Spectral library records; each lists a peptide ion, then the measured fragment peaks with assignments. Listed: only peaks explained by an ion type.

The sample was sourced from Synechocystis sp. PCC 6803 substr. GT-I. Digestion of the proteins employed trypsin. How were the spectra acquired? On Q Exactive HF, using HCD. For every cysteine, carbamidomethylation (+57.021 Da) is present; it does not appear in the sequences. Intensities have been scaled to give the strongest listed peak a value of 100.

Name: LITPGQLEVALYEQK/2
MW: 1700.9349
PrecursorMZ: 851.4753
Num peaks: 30
129.102 10 y(1)-H2O
136.076 13 imm Y
147.113 14 y(1)
171.113 12 int VA
199.181 78 a(2)
215.140 14 int IT
227.176 98 b(2)
258.145 13 y(2)-NH3
275.172 22 y(2)
283.140 53 int PGQ
328.223 28 b(3)
384.188 10 int TPGQ
386.203 15 y(3)-H2O
396.224 17 int PGQL
404.214 18 y(3)
417.220 17 y(7)-NH3(2+)
525.267 21 int PGQLE
567.278 38 y(4)
624.337 19 int PGQLEV
679.356 15 y(12)-NH3(2+)
680.362 22 y(5)
687.867 100 y(12)(2+)
729.385 11 y(13)-H2O(2+)
738.392 53 y(13)(2+)
751.399 49 y(6)
979.510 46 y(8)
1092.595 40 y(9)
1277.674 32 y(11)
1374.728 80 y(12)
1475.769 20 y(13)
Confidence in the match: high

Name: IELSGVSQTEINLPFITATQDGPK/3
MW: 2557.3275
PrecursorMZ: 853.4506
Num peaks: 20
183.149 38 int LP-CO
211.144 69 int LP
215.139 15 a(2)
217.134 22 int PF-CO
243.134 28 b(2)
245.128 24 int PF
301.187 13 y(3)
587.809 18 y(11)(2+)
599.339 12 b(6)
645.321 14 y(6)
716.359 29 y(7)
796.417 26 b(8)-H2O
817.406 46 y(8)
930.488 30 y(9)
1044.517 12 b(10)
1077.557 18 y(10)
1157.601 12 b(11)
1174.611 100 y(11)
1271.639 15 b(12)
1384.719 12 b(13)
Confidence in the match: high